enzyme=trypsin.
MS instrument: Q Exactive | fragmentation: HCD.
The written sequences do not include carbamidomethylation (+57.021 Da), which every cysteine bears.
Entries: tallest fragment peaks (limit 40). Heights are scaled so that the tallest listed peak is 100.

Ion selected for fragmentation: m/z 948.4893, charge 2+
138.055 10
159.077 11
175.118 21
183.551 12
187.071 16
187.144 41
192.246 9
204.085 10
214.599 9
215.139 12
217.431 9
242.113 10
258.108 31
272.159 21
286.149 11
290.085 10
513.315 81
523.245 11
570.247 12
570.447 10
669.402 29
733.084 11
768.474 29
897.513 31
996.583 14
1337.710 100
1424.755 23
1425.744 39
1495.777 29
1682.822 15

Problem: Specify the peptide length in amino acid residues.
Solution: 18 residues long.

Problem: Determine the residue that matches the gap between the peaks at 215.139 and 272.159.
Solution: The step is 57.020; glycine (G) has residue mass 57.021 and matches it.

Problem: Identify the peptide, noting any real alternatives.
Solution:
1. TLGEASPEDVEVGVPIQR	secure

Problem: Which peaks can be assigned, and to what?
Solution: 175.118: y1+; 513.315: y4+; 669.402: y6+; 768.474: y7+; 897.513: y8+; 996.583: y9+; 1337.710: y12+; 1424.755: y13+; 1495.777: y14+; 215.139: b2+; 272.159: b3+; 286.149: y2-NH3+; 187.144: a2+; 159.077: internal AS; 187.071: internal GE; 258.108: internal GEA